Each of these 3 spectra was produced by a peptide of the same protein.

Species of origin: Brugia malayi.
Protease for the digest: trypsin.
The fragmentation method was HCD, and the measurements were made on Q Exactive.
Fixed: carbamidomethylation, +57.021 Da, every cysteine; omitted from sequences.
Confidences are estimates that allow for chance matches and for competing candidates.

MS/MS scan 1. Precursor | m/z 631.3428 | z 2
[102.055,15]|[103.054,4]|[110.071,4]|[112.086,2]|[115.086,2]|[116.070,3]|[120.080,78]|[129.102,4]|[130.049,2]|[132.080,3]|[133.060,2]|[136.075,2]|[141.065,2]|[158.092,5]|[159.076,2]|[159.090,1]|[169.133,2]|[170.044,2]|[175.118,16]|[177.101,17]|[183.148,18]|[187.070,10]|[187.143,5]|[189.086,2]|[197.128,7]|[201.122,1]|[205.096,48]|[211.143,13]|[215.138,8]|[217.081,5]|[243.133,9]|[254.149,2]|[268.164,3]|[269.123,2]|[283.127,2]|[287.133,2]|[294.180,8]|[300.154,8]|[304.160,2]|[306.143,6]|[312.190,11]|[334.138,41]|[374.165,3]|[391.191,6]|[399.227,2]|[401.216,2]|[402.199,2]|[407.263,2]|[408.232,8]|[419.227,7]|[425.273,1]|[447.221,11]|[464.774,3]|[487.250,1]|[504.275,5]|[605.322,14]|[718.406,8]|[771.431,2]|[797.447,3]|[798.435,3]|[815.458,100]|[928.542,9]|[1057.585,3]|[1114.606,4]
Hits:
1. FGELPLTLSER - 99%
Assignments: {"y7+": 815.458, "imm(F)": 120.080, "b2+": 205.096, "b3+": 334.138, "LP-CO internal": 183.148, "a2+": 177.101, "y1+": 175.118, "imm(E)": 102.055, "y5+": 605.322, "LP internal": 211.143, "b4+": 447.221, "PLT internal": 312.190, "GE internal": 187.070, "EL internal": 243.133, "y8+": 928.542, "GEL internal": 300.154, "y7++": 408.232, "y6+": 718.406, "PLT-H2O internal": 294.180, "LT internal": 215.138, "LT-H2O internal": 197.128, "a4+": 419.227, "a3+": 306.143, "y3+": 391.191, "y4+": 504.275, "SE internal": 217.081, "y1-NH3+": 158.092, "LT-CO internal": 187.143, "y10+": 1114.606, "y7-NH3+": 798.435, "y3-NH3+": 374.165, "y7-H2O+": 797.447, "y8++": 464.774, "y9+": 1057.585, "y2+": 304.160, "SE-CO internal": 189.086, "y2-NH3+": 287.133, "GE-CO internal": 159.076, "imm(R-NH3)": 112.086, "y7-H2O++": 399.227, "y4-NH3+": 487.250, "LS internal": 201.122, "LPLT internal": 425.273}

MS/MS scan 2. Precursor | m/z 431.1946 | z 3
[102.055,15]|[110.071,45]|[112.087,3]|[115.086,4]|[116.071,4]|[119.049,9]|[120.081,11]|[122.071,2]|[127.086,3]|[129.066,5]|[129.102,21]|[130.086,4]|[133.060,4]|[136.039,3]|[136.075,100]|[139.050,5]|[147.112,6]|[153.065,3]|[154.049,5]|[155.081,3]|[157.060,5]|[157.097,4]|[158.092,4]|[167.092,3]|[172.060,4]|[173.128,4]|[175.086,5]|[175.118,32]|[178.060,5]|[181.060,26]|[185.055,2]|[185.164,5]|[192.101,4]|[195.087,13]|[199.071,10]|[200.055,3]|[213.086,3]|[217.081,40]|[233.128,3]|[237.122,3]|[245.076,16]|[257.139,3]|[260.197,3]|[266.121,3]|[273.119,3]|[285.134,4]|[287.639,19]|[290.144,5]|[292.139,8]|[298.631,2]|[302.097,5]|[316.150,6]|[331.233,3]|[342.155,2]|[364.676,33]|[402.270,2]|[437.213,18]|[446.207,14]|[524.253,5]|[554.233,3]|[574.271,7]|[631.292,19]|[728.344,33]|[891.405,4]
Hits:
1. DEGVYPGHFDR - 99%
Assignments: {"imm(Y)": 136.075, "imm(H)": 110.071, "a2+": 217.081, "y6+": 728.344, "y6++": 364.676, "y1+": 175.118, "GV-CO internal": 129.102, "y5+": 631.292, "y4++": 287.639, "y3+": 437.213, "b2+": 245.076, "imm(E)": 102.055, "y7++": 446.207, "GH internal": 195.087, "imm(F)": 120.081, "PGH internal": 292.139, "y4+": 574.271, "y5++": 316.150, "b3+": 302.097, "y2+": 290.144, "y9++": 524.253, "y1-NH3+": 158.092, "GV internal": 157.097, "HF internal": 285.134, "y7+": 891.405, "GH-CO internal": 167.092, "HF-CO internal": 257.139, "PG-CO internal": 127.086, "PG internal": 155.081, "y2-NH3+": 273.119, "imm(R-NH3)": 112.087, "PGHFD internal": 554.233, "GHF internal": 342.155}

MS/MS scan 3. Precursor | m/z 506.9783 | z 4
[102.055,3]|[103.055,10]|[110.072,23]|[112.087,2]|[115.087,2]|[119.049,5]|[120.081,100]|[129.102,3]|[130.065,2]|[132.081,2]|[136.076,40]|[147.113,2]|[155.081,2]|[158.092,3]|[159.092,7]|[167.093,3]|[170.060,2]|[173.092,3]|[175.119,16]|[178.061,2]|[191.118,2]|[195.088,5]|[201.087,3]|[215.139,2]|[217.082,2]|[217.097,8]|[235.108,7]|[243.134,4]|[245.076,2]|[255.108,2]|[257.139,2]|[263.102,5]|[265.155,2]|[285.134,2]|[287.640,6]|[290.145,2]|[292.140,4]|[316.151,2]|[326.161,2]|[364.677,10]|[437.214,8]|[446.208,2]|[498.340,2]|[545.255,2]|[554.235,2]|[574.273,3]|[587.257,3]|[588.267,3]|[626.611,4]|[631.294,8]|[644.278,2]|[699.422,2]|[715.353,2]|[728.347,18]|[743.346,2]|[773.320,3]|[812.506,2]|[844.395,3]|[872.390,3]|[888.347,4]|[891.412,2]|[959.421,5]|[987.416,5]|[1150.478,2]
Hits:
1. FDEWRDEGVYPGHFDR - 99%
Assignments: {"imm(F)": 120.081, "imm(Y)": 136.076, "imm(H)": 110.072, "y6+": 728.347, "y1+": 175.119, "y6++": 364.677, "y5+": 631.294, "y3+": 437.214, "imm(W)": 159.092, "a2+": 235.108, "y4++": 287.640, "GH internal": 195.088, "b2+": 263.102, "y15+++": 626.611, "PGH internal": 292.140, "y14+++": 588.267, "y4+": 574.273, "imm(E)": 102.055, "y1-NH3+": 158.092, "DEWR internal": 587.257, "GH-CO internal": 167.093, "y7++": 446.208, "HF internal": 285.134, "PG internal": 155.081, "HF-CO internal": 257.139, "imm(R-NH3)": 112.087, "y13+++": 545.255, "y2+": 290.145, "DE internal": 245.076, "y5++": 316.151, "y7+": 891.412, "PGHFD internal": 554.235, "DE-CO internal": 217.082}

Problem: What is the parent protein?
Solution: Bm9751 (Bm9751, A0A1I9G6X3).

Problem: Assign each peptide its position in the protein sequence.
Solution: FGELPLTLSER (20-30), FDEWRDEGVYPGHFDR (124-139), DEGVYPGHFDR (129-139).

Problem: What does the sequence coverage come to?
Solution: The peptides cover 27 of the 139 residues, i.e. 19%.